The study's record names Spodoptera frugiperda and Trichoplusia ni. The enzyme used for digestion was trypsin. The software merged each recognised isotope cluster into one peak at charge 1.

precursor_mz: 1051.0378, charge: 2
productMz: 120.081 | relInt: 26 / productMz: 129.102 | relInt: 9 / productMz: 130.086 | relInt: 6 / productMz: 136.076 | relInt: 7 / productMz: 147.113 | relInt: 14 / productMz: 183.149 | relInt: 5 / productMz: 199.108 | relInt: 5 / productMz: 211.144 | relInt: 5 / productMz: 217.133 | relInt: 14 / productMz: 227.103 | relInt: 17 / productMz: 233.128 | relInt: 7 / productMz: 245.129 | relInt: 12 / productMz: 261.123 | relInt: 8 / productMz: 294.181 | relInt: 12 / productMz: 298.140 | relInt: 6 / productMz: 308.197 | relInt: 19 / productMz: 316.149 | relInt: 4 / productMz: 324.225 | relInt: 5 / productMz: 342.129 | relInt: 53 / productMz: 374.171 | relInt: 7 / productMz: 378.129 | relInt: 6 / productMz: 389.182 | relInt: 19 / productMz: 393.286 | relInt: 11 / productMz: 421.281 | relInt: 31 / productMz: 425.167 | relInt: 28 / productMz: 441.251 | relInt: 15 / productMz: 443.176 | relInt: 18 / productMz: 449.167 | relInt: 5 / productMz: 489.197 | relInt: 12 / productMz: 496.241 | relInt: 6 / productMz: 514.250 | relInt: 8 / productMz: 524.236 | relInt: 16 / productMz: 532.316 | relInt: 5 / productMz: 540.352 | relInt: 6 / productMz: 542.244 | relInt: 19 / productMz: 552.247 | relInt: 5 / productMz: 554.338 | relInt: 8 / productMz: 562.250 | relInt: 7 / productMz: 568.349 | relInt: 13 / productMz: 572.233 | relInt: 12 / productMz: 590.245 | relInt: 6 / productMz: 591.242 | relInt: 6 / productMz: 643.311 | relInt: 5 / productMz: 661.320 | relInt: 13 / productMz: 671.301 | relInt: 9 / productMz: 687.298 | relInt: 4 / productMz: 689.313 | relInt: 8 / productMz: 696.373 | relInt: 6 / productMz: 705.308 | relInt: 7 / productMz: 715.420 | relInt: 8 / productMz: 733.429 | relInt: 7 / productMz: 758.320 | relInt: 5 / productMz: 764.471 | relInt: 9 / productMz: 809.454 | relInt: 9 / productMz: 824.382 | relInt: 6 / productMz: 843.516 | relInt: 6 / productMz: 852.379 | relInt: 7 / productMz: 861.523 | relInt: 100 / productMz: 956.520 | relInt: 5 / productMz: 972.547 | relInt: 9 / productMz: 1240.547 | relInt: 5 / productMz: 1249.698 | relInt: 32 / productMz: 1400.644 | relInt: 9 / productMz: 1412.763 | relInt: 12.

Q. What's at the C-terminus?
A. K, that is, lysine.

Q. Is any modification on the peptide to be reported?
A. No, nothing to report.

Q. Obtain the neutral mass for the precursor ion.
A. Multiplying (m/z − 1.00728) by 2 gives a neutral mass of 2100.061 Da.

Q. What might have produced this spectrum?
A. FPEDTVYPYQPPLIFFK (confidence 0.99)

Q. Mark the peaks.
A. 120.081: immonium F; 129.102: y1-H2O; 130.086: y1-NH3; 136.076: immonium Y; 147.113: y1; 183.149: PL-CO internal; 199.108: PE-CO internal; 211.144: PL internal; 217.133: a2; 227.103: PE internal; 233.128: YP-CO internal; 245.129: b2; 261.123: YP internal; 294.181: y2; 298.140: DTV-H2O internal; 308.197: PPL internal; 316.149: DTV internal; 324.225: PLI internal; 342.129: PED internal; 374.171: b3; 389.182: PYQ internal; 421.281: PPLI internal; 441.251: y3; 443.176: PEDT internal; 489.197: b4; 542.244: PEDTV internal; 552.247: YPYQ internal; 554.338: y4; 562.250: a5; 568.349: PPLIF internal; 572.233: b5-H2O; 590.245: b5; 661.320: a6; 671.301: b6-H2O; 689.313: b6; 696.373: PYQPPL internal; 705.308: PEDTVY internal; 715.420: PPLIFF internal; 764.471: y6; 824.382: a7; 852.379: b7; 861.523: y7; 972.547: y8-NH3; 1240.547: b10; 1249.698: y10; 1412.763: y11

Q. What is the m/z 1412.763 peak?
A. Ion y11 is the peak at m/z 1412.763: the last 11 residues (YPYQPPLIFFK), charge 1+.